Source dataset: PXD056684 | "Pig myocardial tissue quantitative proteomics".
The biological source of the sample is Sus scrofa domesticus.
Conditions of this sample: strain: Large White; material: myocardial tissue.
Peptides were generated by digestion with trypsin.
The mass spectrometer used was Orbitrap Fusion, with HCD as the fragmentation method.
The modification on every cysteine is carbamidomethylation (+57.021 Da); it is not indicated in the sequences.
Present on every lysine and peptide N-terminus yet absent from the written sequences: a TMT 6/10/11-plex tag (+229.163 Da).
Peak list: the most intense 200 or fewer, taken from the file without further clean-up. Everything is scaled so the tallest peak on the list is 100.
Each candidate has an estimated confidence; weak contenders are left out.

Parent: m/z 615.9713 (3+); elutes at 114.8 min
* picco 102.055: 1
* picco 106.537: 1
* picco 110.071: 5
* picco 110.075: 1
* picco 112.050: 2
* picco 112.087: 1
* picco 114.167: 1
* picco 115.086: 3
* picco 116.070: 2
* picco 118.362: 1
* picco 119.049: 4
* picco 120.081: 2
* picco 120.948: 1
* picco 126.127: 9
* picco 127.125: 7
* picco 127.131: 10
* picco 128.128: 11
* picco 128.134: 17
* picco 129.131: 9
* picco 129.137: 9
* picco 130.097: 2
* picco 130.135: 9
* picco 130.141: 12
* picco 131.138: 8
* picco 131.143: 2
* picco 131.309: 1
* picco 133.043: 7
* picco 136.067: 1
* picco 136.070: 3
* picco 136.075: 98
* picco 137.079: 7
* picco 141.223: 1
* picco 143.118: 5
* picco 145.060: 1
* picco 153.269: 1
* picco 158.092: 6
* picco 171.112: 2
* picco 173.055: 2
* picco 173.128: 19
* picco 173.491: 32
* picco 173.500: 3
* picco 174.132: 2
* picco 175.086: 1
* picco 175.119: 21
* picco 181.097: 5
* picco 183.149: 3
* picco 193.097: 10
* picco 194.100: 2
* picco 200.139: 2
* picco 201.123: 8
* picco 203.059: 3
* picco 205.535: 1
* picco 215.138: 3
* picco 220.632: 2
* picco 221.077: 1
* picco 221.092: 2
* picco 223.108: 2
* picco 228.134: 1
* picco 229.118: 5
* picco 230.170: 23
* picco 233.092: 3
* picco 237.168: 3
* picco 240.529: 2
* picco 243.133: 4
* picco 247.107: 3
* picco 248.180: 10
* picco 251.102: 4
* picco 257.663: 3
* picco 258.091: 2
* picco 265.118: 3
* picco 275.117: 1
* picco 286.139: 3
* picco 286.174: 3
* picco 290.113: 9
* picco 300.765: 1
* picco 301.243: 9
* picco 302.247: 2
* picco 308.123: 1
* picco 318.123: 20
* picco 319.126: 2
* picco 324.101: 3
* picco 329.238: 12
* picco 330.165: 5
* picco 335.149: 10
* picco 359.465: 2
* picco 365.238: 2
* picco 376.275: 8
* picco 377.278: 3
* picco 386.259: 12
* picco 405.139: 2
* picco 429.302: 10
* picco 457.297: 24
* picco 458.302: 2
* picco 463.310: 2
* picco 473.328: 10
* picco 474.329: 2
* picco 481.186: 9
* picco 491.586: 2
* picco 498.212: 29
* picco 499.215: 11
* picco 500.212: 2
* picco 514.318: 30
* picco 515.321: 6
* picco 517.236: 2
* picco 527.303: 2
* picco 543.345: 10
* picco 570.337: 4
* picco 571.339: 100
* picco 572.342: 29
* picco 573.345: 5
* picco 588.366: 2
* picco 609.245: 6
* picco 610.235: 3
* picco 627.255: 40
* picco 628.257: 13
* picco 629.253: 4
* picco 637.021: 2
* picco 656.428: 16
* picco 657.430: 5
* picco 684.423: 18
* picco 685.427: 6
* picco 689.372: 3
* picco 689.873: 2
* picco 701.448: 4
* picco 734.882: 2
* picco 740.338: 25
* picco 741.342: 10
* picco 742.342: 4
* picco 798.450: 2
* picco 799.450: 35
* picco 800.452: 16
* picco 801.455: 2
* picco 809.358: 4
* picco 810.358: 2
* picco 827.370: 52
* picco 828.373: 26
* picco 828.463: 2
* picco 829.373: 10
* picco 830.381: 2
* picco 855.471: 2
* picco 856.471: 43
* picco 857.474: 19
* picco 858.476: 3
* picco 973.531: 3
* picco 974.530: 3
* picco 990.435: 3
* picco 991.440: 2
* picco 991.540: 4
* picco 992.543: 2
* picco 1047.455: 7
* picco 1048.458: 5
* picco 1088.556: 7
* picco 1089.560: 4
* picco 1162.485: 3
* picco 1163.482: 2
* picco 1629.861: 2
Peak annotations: 175.119 y1+ +R; 335.149 y2+ +C; 498.212 y3+ +Y; 627.255 y4+ +E; 740.338 y5+ +L; 827.370 y6+ +S; 990.435 y7+ +Y; 1047.455 y8+ +G; 1162.485 y9+ +D; 329.238 b1+ +V; 386.259 b2+ +G; 457.297 b3+ +A; 514.318 b4+ +G; 571.339 b5+ +G; 684.423 b6+ +L; 799.450 b7+ +D; 856.471 b8+ +G; 158.092 y1-NH3+; 318.123 y2-NH3+; 481.186 y3-NH3+; 609.245 y4-H2O+; 809.358 y6-H2O+; 1088.556 b10-H2O+; 301.243 a1+; 429.302 a3+; 543.345 a5+; 656.428 a6+; 143.118 GL-CO internal; 145.060 DG-CO internal; 171.112 GL internal; 173.055 DG internal; 173.128 SL-CO internal; 193.097 GY-CO internal; 201.123 SL internal; 215.138 LE-CO internal; 221.092 GY internal; 223.108 YS-CO internal; 228.134 GGL internal; 229.118 LD internal; 233.092 YS-H2O internal; 243.133 LE internal; 251.102 YS internal; 286.139 GLD internal; 290.113 GYS-H2O internal; 308.123 GYS internal; 324.101 YC internal; 330.165 SLE internal; 102.055 imm. E; 112.087 imm. R-NH3; 133.043 imm. C(cam); 136.075 imm. Y; 230.170 intact tag; 126.127 reporter ion; 127.125 reporter ion; 127.131 reporter ion; 128.128 reporter ion; 128.134 reporter ion; 129.131 reporter ion; 129.137 reporter ion; 130.135 reporter ion; 130.141 reporter ion; 131.138 reporter ion; 131.143 reporter ion; 137.079 imm. Y M+1; 174.132 SL-CO internal M+1; 194.100 GY-CO internal M+1; 302.247 a1+ M+1; 319.126 y2-NH3+ M+1; 458.302 b3+ M+1; 499.215 y3+ M+1; 515.321 b4+ M+1; 572.342 b5+ M+1; 573.345 b5+ M+2; 628.257 y4+ M+1; 657.430 a6+ M+1; 685.427 b6+ M+1; 741.342 y5+ M+1; 742.342 y5+ M+2; 800.452 b7+ M+1; 801.455 b7+ M+2; 810.358 y6-H2O+ M+1; 828.373 y6+ M+1; 829.373 y6+ M+2; 830.381 y6+ M+3; 857.474 b8+ M+1; 858.476 b8+ M+2; 991.440 y7+ M+1; 1048.458 y8+ M+1; 1089.560 b10-H2O+ M+1; 1163.482 y9+ M+1
Best hit: VGAGGLDGYSLEYCR
Reliability: firm
Competing matches: none found
PTMs: only the fixed ones
Elemental formula: C77[13C]4H125N20[15N]O26S
Error: -0.5 ppm
Order taken from the database: none